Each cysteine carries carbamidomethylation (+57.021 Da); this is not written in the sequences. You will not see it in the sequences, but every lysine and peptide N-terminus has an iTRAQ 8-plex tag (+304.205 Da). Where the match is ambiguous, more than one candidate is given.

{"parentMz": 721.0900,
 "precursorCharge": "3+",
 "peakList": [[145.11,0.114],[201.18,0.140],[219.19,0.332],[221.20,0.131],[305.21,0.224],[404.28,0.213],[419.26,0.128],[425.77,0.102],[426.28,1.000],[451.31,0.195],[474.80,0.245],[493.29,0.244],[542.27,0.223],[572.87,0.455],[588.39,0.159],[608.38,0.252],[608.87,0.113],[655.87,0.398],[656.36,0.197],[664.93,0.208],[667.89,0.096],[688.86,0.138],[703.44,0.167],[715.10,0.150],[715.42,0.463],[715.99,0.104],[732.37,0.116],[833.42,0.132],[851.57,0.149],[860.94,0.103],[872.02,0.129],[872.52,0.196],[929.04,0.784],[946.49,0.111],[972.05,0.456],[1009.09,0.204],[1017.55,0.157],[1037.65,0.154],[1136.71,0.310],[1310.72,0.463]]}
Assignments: [(732.37, "y(6)+"), (833.42, "y(7)+"), (946.49, "y(8)+"), (1017.55, "y(9)+"), (1310.72, "y(12)+"), (655.87, "y(12)++"), (872.02, "y(13)++"), (419.26, "b(1)+"), (851.57, "b(2)+"), (426.28, "b(2)++"), (474.80, "b(3)++"), (572.87, "b(5)++"), (608.38, "b(6)++"), (664.93, "b(7)++"), (715.10, "parent-H2O+++"), (715.42, "parent-NH3+++"), (305.21, "cleaved tag"), (872.52, "y(13)++ isotope")]
Rank 1: NKPPVALTNAVSWR
ID confidence: confident
Mods: only the fixed ones; Elemental formula: C84[13C]14H161N27[15N]2O25; Precursor error: -6.8 ppm; Cleavages seen: 7 of 13; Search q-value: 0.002; Source protein: MHD domain-containing protein (PTTT1_LOCUS54290, A0A8J9SJC4); Position in protein: 87-100; Protein's organism: Phaeodactylum tricornutum; Stretches of unproven order: P4-V5, N9-R14

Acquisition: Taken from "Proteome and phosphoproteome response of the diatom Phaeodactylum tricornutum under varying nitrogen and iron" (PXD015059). The biological source of the sample is Phaeodactylum tricornutum. Experimental condition: material: cells. Enzyme: trypsin. The data come from LTQ Orbitrap Velos.